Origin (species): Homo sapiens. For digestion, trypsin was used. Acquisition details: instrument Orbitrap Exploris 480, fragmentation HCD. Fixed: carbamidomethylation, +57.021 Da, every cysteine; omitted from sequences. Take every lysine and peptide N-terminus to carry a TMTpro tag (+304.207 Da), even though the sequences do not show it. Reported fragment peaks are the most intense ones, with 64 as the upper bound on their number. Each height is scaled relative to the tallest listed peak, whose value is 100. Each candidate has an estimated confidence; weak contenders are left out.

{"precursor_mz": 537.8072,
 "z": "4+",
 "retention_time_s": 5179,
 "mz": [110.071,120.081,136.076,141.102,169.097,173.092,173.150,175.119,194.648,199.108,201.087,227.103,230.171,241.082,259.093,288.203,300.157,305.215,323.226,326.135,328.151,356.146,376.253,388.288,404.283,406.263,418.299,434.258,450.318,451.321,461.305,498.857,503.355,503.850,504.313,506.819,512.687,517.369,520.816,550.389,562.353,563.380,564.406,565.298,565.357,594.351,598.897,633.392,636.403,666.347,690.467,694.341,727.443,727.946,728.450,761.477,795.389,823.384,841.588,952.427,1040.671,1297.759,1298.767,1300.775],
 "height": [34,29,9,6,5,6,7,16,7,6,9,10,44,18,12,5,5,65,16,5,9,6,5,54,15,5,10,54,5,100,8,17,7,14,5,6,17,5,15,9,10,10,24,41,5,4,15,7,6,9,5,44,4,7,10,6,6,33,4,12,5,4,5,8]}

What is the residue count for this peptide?
It contains 10 residues.

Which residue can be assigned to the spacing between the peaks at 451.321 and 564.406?
Subtraction gives 113.085, which matches the residue mass of leucine or isoleucine (L/I) (113.084).

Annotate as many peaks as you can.
305.22 intact tag | 406.26 a1 | 434.26 b1 | 451.32 y1 | 498.86 y3++ | 563.38 y4++ | 564.41 y2 | 565.30 b2 | 598.90 y5++ | 633.39 int. AEK | 666.35 a3 | 694.34 b3 | 727.95 y7++ | 728.45 y7++ isotope | 795.39 a4 | 823.38 b4 | 952.43 b5

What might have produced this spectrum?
{"EMEEEAEKLK": "99%"}

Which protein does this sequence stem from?
Polyadenylate-binding protein 2 (PABPN1, Q86U42), residues 128 to 137; the same sequence is also encoded elsewhere (other genes: 1).